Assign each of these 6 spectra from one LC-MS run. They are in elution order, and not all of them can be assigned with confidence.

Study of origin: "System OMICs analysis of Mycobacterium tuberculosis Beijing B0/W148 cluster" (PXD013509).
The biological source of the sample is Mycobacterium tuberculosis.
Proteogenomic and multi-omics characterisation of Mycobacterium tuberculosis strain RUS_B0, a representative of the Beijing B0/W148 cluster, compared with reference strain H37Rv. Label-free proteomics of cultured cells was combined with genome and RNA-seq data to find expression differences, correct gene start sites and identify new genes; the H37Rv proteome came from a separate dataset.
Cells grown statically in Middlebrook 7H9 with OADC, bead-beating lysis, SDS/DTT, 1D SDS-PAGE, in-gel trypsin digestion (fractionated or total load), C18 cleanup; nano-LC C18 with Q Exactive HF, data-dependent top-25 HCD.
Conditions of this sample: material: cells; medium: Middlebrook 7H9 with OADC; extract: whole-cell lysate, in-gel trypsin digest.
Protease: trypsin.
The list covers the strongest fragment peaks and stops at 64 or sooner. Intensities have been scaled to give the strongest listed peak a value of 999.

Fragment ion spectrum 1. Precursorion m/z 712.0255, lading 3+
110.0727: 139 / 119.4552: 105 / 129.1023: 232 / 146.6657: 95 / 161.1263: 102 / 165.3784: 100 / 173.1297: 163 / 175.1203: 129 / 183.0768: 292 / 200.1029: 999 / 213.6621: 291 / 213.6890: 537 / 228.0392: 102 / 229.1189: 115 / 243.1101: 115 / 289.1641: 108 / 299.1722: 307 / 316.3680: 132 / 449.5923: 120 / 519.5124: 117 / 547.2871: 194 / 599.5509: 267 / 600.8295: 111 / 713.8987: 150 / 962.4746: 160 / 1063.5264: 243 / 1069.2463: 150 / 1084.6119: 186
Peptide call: AQVMGDLDKLTGNMISNQAK [0.90]
Peaks accounted for: y1-18 = 129.1023; b2-17 = 183.0768; b2 = 200.1029; b3 = 299.1722; y5 = 547.2871; y9 = 962.4746; y10 = 1063.5264

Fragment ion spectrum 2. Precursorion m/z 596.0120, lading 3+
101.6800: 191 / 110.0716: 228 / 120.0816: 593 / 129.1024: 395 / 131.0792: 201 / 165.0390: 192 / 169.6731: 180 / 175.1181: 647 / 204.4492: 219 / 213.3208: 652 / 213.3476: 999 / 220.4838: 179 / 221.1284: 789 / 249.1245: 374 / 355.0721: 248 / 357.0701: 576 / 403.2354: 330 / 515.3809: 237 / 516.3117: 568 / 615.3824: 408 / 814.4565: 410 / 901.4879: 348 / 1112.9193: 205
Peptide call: TFAKPINISAQVLLDR [0.90]
Peaks accounted for: Imm-F = 120.0816; y1 = 175.1181; a2 = 221.1284; b2 = 249.1245; y3 = 403.2354; y4 = 516.3117; y5 = 615.3824

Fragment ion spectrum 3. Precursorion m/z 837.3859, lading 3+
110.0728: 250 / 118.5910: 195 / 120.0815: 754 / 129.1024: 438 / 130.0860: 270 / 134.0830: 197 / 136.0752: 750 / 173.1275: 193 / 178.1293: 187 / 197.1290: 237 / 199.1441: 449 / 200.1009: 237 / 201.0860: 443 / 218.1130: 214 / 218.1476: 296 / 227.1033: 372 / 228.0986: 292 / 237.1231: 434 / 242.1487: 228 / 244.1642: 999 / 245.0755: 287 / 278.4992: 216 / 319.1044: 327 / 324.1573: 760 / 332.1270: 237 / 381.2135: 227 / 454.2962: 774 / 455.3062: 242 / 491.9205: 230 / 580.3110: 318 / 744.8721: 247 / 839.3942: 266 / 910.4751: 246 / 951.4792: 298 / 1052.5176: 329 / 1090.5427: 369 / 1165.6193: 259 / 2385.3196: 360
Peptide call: TYSC[+57.0215]AYFEPPELTLEEAQYAK [0.90]
Peaks accounted for: Imm-F = 120.0815; y1-18 = 129.1024; y1-17 = 130.0860; Imm-Y = 136.0752; y2 = 218.1476; a2 = 237.1231; int(SC[+57.0215]A) = 319.1044; a3 = 324.1573; y3 = 381.2135; y5 = 580.3110; y13^2 = 744.8721; y8 = 951.4792; y9 = 1052.5176; y10 = 1165.6193

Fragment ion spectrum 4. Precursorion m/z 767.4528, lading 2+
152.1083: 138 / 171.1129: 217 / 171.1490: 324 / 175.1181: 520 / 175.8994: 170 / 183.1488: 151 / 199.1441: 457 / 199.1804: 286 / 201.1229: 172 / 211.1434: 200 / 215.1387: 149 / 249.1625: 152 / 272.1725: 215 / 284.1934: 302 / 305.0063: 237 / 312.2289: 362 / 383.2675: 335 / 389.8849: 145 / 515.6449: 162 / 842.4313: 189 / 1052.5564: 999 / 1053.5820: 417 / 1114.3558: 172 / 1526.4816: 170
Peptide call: VVLAVPIGPDDIVAR [0.90]
Peaks accounted for: int(AV) = 171.1129; a2 = 171.1490; y1 = 175.1181; int(PI-28) = 183.1488; b2 = 199.1441; int(PI) = 211.1434; b3 = 312.2289; b4 = 383.2675; y8 = 842.4313; y10 = 1052.5564

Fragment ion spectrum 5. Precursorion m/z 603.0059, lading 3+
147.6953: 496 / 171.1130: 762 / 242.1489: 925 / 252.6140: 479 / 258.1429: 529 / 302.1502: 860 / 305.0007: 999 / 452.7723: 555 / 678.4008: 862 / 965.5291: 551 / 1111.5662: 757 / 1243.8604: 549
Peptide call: TGVAVAVPFGMVGLVHPR [0.60]; else another sequence or form [0.40]
Peaks accounted for: int(AVA) = 242.1489; b3 = 258.1429; int(PFG) = 302.1502; y6 = 678.4008; y9 = 965.5291

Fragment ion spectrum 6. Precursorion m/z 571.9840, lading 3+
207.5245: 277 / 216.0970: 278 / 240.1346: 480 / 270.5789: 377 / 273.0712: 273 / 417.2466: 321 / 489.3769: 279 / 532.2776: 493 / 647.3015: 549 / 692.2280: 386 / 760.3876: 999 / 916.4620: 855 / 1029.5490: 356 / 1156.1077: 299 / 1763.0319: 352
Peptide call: ASVVSQLLGVLDDLER [0.90]
Peaks accounted for: int(SQ) = 216.0970; b3-18 = 240.1346; y3 = 417.2466; y4 = 532.2776; y5 = 647.3015; y6 = 760.3876; y8 = 916.4620; y9 = 1029.5490